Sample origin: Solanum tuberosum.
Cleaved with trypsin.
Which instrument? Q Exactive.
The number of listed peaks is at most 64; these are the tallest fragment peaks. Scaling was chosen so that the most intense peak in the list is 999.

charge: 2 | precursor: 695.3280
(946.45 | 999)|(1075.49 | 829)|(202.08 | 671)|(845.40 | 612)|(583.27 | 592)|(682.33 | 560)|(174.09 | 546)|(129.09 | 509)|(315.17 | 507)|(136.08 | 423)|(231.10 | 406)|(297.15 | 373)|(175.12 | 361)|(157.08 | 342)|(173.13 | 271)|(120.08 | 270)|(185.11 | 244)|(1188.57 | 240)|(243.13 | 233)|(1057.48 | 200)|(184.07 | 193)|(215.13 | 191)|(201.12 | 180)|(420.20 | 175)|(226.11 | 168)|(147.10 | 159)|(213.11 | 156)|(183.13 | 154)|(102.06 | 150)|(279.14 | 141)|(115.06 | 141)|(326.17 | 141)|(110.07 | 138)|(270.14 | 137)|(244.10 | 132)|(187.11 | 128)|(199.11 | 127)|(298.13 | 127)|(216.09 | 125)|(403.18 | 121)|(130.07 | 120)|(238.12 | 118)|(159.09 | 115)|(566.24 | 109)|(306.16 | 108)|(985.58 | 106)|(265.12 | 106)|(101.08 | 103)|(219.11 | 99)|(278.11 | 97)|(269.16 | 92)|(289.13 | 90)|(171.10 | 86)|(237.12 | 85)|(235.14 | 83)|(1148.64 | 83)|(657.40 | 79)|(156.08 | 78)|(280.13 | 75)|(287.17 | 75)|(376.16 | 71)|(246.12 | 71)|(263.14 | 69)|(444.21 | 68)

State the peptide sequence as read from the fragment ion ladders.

Precursor m/z 695.3280 at 2+ works out to 1388.641 Da neutral mass.

Here is the y series, read from the C-terminus and starting from water plus a proton (19.018):
y1 175.12: +156.10 = R
y2 306.16: +131.04 = M
y3 420.20: +114.04 = N
y4 583.27: +163.07 = Y
y5 682.33: +99.06 = V
y6 845.40: +163.07 = Y
y7 946.45: +101.05 = T
y8 1075.49: +129.04 = E
y9 1188.57: +113.08 = L/I
From: last y ion; to: whole peptide (MH+); difference: 201.08 = a gap that fits N + S (order open)

From a start of one proton (1.007), the b ions read from the N-terminal end:
b2 202.08: +201.07 = a gap that fits N + S (order open)
b3 315.17: +113.09 = L/I
b4 444.21: +129.04 = E

What the steps support is [201.07 Da]LETYVYNMR; they leave the rest open. Mass does not tell L from I, so L stands for either.

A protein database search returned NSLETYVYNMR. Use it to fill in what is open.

201.07 = NS (calculated 201.075)
The peptide's calculated mass is 1388.639 Da.

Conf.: 0.99
Assignments: Imm-Y = 136.08, y1 = 175.12, b2-H2O = 184.07, int(SL) = 201.12, b2 = 202.08, int(ET) = 231.10, int(TY-CO) = 237.12, int(YV) = 263.14, int(TY) = 265.12, int(YN) = 278.11, a3 = 287.17, y2-NH3 = 289.13, b3-H2O = 297.15, y2 = 306.16, b3 = 315.17, y3-NH3 = 403.18, y3 = 420.20, b4 = 444.21, y4-NH3 = 566.24, y4 = 583.27, y5 = 682.33, y6 = 845.40, y7 = 946.45, y8-H2O = 1057.48, y8 = 1075.49, y9 = 1188.57